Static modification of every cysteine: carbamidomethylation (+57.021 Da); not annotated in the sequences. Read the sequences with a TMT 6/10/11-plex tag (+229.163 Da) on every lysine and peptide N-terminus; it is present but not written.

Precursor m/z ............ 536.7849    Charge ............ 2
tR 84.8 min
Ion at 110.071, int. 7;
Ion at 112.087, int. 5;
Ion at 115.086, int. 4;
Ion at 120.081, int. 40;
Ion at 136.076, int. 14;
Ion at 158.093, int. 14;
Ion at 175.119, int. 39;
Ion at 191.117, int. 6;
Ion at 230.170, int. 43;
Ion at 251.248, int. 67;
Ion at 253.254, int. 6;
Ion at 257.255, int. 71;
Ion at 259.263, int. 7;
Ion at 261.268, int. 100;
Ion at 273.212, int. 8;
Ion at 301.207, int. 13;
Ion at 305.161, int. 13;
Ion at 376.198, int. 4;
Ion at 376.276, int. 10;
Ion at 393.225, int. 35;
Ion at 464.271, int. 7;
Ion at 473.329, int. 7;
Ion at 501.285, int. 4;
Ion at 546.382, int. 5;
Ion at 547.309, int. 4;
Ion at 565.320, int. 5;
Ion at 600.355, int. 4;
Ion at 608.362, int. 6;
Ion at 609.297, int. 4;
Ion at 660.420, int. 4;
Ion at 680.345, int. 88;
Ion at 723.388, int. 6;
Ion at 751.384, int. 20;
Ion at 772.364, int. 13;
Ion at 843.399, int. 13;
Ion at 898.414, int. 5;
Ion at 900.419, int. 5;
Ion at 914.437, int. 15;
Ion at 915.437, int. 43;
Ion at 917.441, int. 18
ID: AYTDAFR
Reliability: 99%
Mods: only the fixed ones | Molecular formula: C46[13C]4H74N11[15N]O14 | Theoretical neutral mass: 1071.5552 Da | Bonds covered: 6 of 6 | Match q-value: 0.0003 | Protein: EF-hand domain-containing protein (MGAL_10B009292, A0A8B6FWE6) | Residues: 159-165 | Measured neutral mass: 1071.555 Da
Identified fragments:
  112.087 Imm-R-NH3
  120.081 Imm-F
  136.076 Imm-Y
  158.093 y(1)-NH3
  175.119 y(1)
  230.170 whole tag
  273.212 a(1)
  301.207 b(1)
  305.161 y(2)-NH3
  376.198 y(3)-NH3
  393.225 y(3)
  464.271 b(2)
  547.309 b(3)-H2O
  565.320 b(3)
  609.297 y(5)
  680.345 b(4)
  723.388 a(5)
  751.384 b(5)
  772.364 y(6)

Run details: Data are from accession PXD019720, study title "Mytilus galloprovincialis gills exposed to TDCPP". Organism: Mytilus galloprovincialis. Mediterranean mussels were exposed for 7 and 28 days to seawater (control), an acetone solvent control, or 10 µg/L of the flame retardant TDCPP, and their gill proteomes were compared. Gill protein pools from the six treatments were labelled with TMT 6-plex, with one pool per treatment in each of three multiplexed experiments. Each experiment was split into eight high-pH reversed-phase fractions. Sample conditions: run type: fraction series; material: gills; mixed conditions: control, solvent control (acetone) and TDCPP 10 µg/L at 7 and 28 days; extract: high pH reversed-phase peptide fraction; fraction: fraction 4. Protein digestion was performed with trypsin. Run on LTQ Orbitrap Elite.